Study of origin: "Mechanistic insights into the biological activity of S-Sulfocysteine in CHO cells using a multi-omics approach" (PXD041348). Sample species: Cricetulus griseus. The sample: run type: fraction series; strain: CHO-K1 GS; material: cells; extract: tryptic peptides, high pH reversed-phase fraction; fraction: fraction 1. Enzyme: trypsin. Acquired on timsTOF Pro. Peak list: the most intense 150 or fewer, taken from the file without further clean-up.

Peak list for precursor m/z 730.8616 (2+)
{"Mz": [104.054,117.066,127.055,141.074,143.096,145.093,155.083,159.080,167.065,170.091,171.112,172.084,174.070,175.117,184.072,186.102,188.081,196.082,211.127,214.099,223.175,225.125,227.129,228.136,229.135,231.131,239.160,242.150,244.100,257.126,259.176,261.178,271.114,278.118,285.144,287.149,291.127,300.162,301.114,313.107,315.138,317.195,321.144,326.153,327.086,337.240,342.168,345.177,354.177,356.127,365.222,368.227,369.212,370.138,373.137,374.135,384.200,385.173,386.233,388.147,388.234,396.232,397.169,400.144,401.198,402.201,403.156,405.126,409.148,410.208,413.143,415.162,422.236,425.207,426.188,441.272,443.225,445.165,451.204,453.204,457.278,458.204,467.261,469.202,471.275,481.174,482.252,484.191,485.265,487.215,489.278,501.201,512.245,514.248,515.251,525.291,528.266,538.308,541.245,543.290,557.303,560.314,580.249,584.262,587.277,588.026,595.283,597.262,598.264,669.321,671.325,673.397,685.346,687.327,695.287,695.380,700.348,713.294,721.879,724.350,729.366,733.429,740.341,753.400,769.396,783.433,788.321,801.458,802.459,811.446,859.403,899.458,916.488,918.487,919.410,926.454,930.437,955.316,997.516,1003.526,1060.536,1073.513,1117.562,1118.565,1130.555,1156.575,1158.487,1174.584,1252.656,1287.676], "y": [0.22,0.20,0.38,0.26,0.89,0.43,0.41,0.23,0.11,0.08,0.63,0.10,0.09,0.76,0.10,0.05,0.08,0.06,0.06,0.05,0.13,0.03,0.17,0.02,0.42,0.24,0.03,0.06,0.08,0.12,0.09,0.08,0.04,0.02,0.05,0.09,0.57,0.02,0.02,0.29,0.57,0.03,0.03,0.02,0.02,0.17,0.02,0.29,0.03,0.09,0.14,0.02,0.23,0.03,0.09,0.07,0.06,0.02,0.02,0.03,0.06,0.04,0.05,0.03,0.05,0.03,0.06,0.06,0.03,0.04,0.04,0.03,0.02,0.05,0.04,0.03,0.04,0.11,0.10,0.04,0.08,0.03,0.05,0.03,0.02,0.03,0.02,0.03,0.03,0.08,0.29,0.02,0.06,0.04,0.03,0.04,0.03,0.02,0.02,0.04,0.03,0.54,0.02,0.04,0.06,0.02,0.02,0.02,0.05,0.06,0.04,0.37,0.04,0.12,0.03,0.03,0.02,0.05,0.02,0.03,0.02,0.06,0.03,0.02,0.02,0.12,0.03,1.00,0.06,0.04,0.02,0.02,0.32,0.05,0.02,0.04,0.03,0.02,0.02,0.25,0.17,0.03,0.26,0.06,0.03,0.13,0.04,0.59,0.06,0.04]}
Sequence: [Acetyl]-MLGGGSDAGLATAAAR
Conf.: 0.99
Other possibilities: none
Modifications: acetylation on the N-terminus
Formula: C59H101N19O22S
Precursor mass error: -0.2 ppm
Share of listed intensity explained: 33%
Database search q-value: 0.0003
Neutral mass: 1459.709 Da
Order taken from the database: A8-G9
Ions assigned:
801.458: y9
175.117: y1
1174.584: y14
560.314: y6
673.397: y7
916.488: y10
489.278: y5
1117.562: y13
1003.526: y11
104.054: Imm-M
1060.536: y12
1156.575: y14-H2O
783.433: y9-H2O
1118.565: y13 M+1
802.459: y9 M+1
388.234: y4
242.150: internal AGL
713.294: b8-H2O
543.290: y6-NH3
1287.676: y15
1073.513: b12
317.195: y3
458.204: b5
788.321: b9
300.162: y3-NH3
228.136: internal LGG
326.153: b3-H2O
471.275: y5-H2O
899.458: y10-NH3